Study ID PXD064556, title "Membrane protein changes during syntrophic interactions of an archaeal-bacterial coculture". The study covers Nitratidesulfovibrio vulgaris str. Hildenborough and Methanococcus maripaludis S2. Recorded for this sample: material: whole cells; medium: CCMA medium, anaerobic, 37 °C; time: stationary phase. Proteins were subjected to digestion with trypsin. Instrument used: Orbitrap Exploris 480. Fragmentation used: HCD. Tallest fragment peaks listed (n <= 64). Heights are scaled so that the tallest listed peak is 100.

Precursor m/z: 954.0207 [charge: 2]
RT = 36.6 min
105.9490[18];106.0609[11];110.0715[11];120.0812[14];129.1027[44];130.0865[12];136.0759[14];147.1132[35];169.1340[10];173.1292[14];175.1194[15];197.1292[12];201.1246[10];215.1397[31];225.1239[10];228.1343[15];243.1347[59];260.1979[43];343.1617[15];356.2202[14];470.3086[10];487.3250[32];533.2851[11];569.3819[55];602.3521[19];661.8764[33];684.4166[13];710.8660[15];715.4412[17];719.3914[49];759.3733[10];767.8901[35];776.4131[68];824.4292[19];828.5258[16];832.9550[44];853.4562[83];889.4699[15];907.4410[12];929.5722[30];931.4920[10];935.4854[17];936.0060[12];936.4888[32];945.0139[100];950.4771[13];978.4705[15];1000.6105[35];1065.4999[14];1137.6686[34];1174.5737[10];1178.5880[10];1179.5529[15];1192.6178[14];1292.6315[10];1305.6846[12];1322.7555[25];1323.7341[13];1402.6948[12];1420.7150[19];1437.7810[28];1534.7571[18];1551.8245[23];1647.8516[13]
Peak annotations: 110.0715 = immonium H, 129.1027 = y1-H2O, 130.0865 = y1-NH3, 147.1132 = y1, 215.1397 = a2, 225.1239 = b2-H2O, 228.1343 = int. IN, 243.1347 = b2, 260.1979 = y2, 343.1617 = int. INN[+0.9840], 356.2202 = b3, 470.3086 = y4-NH3, 487.3250 = y4, 602.3521 = y5, 661.8764 = y12²⁺, 710.8660 = b13²⁺, 715.4412 = y6, 719.3914 = y13²⁺, 759.3733 = b14-NH3²⁺, 767.8901 = b14²⁺, 776.4131 = y14²⁺, 824.4292 = b15²⁺, 828.5258 = y7, 832.9550 = y15²⁺, 907.4410 = b8, 929.5722 = y8, 945.0139 = prec-H2O²⁺, 950.4771 = a9, 978.4705 = b9, 1000.6105 = y9, 1137.6686 = y10, 1174.5737 = b11-H2O, 1192.6178 = b11, 1305.6846 = b12, 1322.7555 = y12, 1402.6948 = b13-H2O, 1420.7150 = b13, 1437.7810 = y13, 1534.7571 = b14, 1551.8245 = y14, 1647.8516 = b15
Putative peptide: ELINN[+0.9840]GQHATLLDNILK 0.95
Formula: C83H139N23O28
Theoretical neutral mass: 1906.0160 Da
Error: +5.7 ppm
Explained intensity: 71%
Cleavages seen: 14 of 16
Protein: Phosphate acetyltransferase (pta, Q726S7)
Position in protein: 79-95
Stretches of unproven order: E1-L2, G6-Q7